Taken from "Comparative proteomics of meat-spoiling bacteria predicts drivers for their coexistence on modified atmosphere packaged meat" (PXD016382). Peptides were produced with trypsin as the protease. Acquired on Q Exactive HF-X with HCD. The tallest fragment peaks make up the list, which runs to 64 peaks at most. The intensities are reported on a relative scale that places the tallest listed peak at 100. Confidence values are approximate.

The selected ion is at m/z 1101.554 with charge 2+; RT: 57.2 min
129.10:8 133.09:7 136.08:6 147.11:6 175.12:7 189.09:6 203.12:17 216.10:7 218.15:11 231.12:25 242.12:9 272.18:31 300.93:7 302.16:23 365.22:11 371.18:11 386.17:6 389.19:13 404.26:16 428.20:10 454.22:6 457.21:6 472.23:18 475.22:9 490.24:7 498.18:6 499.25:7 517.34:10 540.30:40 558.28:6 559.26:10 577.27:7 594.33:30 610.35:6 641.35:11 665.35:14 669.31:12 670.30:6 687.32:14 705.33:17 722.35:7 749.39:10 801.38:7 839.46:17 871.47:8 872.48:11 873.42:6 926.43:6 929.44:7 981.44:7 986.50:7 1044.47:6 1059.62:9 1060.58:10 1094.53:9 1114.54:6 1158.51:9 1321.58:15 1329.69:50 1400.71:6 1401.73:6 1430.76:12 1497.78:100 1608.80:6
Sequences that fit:
#1 MVASTSQPAPGDWEEVLSVAK, probability 0.99
PTMs: none | Molecular formula: C96H152N24O33S | Intensity explained: 53% | Bonds covered: 13 of 20 | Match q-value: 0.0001 | Observed mass: 2201.093 Da
Matched peaks: 1497.78 -> y14+, 1329.69 -> y12+, 231.12 -> b2+, 302.16 -> b3+, 472.23 -> b5-H2O+, 705.33 -> b7+, 203.12 -> a2+, 404.26 -> y4+, 687.32 -> b7-H2O+, 665.35 -> y12++, 389.19 -> b4+, 371.18 -> b4-H2O+, 218.15 -> y2+, 559.26 -> b6-H2O+, 517.34 -> y5+, 749.39 -> y14++, 1060.58 -> y9+, 129.10 -> y1-H2O+, 216.10 -> internal SQ, 577.27 -> b6+, 490.24 -> b5+, 986.50 -> y19++, 189.09 -> internal ST, 1608.80 -> y15-NH3+, 1400.71 -> y13+, 147.11 -> y1+, 873.42 -> b9+